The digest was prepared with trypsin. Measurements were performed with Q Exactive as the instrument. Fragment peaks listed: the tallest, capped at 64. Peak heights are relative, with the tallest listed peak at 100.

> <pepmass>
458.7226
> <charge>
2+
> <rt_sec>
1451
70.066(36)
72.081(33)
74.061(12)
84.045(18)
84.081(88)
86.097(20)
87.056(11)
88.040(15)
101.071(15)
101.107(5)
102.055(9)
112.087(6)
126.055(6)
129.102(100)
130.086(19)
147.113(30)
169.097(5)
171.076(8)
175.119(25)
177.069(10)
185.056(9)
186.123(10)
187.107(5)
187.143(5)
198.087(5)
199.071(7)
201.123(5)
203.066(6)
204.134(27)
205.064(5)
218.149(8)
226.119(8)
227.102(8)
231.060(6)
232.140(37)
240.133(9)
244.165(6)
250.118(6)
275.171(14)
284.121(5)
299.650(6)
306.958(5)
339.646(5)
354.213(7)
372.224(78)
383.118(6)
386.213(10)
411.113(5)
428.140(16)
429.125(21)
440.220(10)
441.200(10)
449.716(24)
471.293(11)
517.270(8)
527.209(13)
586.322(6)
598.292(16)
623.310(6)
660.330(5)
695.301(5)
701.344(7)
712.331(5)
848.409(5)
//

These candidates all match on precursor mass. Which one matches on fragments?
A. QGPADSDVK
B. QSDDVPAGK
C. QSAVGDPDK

Candidate B.

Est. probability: 99%
Interpreted peaks: 70.066 -> Imm-P; 72.081 -> Imm-V; 84.045 -> Imm-Q-NH3; 84.081 -> Imm-K-NH3; 88.040 -> Imm-D; 101.071 -> a1; 101.107 -> Imm-K; 129.102 -> y1-H2O; 130.086 -> y1-NH3; 147.113 -> y1; 186.123 -> y2-H2O; 187.107 -> y2-NH3; 198.087 -> b2-H2O; 199.071 -> b2-NH3; 204.134 -> y2; 226.119 -> int. PAG; 275.171 -> y3; 354.213 -> y4-H2O; 372.224 -> y4; 428.140 -> b4-H2O; 429.125 -> b4-NH3; 449.716 -> prec-H2O++; 471.293 -> y5; 527.209 -> b5-H2O; 586.322 -> y6; 695.301 -> b7-H2O; 701.344 -> y7